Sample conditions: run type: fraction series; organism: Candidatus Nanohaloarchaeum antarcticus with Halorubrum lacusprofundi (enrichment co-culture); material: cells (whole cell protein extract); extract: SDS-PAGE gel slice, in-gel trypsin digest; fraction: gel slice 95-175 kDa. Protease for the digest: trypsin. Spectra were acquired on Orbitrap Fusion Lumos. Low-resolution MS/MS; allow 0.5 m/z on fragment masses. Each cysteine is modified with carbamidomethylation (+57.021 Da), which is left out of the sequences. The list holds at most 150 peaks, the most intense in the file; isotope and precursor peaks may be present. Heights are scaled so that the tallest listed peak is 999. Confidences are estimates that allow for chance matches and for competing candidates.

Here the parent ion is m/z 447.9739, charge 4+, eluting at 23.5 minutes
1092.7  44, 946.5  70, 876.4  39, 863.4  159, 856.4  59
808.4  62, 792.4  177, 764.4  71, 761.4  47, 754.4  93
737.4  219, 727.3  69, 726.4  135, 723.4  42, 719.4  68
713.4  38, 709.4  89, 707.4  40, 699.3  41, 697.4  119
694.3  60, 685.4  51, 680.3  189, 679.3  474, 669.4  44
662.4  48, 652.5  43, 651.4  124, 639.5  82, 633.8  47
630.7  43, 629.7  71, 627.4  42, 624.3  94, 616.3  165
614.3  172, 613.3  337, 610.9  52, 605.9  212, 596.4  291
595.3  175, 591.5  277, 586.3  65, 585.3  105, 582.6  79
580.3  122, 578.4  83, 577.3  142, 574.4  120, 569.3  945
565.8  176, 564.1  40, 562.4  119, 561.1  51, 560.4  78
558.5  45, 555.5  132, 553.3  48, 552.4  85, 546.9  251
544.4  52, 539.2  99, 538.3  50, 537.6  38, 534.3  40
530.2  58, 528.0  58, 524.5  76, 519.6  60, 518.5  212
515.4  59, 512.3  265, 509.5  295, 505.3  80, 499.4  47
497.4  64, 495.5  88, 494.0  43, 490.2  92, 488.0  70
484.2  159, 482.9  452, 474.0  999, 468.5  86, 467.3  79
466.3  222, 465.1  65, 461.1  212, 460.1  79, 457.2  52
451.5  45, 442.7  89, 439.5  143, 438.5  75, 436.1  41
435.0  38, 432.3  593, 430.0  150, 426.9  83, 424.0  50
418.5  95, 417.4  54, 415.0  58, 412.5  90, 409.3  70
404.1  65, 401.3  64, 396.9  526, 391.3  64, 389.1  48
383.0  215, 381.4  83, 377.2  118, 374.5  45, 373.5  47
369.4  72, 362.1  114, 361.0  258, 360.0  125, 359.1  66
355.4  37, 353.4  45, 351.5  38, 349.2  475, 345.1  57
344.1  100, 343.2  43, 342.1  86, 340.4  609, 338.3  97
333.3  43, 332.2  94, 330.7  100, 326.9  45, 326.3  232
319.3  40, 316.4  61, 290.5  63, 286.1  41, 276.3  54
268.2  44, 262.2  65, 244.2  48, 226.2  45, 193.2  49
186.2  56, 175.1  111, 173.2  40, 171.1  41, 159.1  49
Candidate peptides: {"HRN[+0.9840]GNVIATAGQGYSSR": "90%", "HRNGN[+0.9840]VIATAGQGYSSR": "5%"}
Error: +0.1 ppm; Stretches of unproven order: H1-N3
Fragment assignments for the leading candidate:
474.0	b9-H2O^2
569.3	y5
340.4	b6^2
432.3	b8^2
396.9	b7^2
349.2	y3
679.3	b6
482.9	b9^2
509.5	b10-H2O^2
512.3	y4
546.9	b11^2 or y11-H2O^2
466.3	b4
737.4	y7-NH3
518.5	b10^2
792.4	b7
863.4	b8
651.4	a6
580.3	b5
697.4	y6
175.1	y1
332.2	y3-NH3
754.4	y7
639.5	b13^2
467.3	b4 iso1
409.3	b3
262.2	y2
391.3	b3-H2O